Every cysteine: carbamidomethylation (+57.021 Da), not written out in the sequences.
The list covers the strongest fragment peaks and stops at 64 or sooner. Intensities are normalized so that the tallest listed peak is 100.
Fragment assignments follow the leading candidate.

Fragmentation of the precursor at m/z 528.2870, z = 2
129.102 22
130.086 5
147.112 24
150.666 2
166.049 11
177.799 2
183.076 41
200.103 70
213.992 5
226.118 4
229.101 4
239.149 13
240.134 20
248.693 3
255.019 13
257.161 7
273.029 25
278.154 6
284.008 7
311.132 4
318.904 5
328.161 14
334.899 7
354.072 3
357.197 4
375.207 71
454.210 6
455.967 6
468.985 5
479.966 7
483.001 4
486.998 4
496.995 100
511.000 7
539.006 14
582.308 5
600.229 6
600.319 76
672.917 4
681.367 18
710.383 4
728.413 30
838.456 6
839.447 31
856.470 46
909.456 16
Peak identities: 147.112 = y1; 278.154 = y2; 375.207 = y3; 600.319 = y5; 728.413 = y6; 856.470 = y7; 200.103 = b2; 328.161 = b3; 681.367 = b6; 909.456 = b8; 129.102 = y1-H2O; 130.086 = y1-NH3; 357.197 = y3-H2O; 839.447 = y7-NH3; 183.076 = b2-NH3; 311.132 = b3-NH3; 226.118 = int. PQ; 229.101 = int. PM; 257.161 = int. QK; 454.210 = int. PQPM
Sequence: AQQKPQPMK
Match probability: 0.99
Error: +0.1 ppm; Bond coverage: 6 of 8; Taxon: Homo sapiens; Residues the ladder does not order: A1-Q2, P5-Q6

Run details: The sample derives from Homo sapiens. Proteins were proteolysed with trypsin. Precursors were fragmented using HCD.